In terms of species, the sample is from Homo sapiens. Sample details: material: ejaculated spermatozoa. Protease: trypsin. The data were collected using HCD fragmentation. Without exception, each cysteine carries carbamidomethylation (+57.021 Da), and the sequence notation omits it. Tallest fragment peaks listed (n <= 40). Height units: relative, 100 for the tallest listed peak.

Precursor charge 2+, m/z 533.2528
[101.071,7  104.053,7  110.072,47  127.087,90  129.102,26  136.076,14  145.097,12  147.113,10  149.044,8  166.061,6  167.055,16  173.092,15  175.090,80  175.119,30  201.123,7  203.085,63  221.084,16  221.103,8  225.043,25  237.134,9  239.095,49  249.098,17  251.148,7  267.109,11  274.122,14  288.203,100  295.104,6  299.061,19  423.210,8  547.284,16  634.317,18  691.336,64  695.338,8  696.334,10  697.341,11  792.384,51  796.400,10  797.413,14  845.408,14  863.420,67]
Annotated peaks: y1 175.119 | y2 288.203 | y5 547.284 | y6 634.317 | y7 691.336 | y8 792.384 | y9 863.420 | b2 203.085 | b3 274.122 | y9-18 845.408 | y9-18^2+ 423.210 | a2 175.090 | internal AT-28 145.097 | internal AT 173.092 | imm. M 104.053
Ranking:
  AMATGSGSN[+0.9840]LR (99%)
Modified residues: deamidation on N9
Chemical formula: C41H72N14O17S
Monoisotopic mass: 1064.4921 Da
Species: Homo sapiens
Precursor neutral mass: 1064.491 Da
Residues whose order the peaks leave open: A1-M2, G7-N9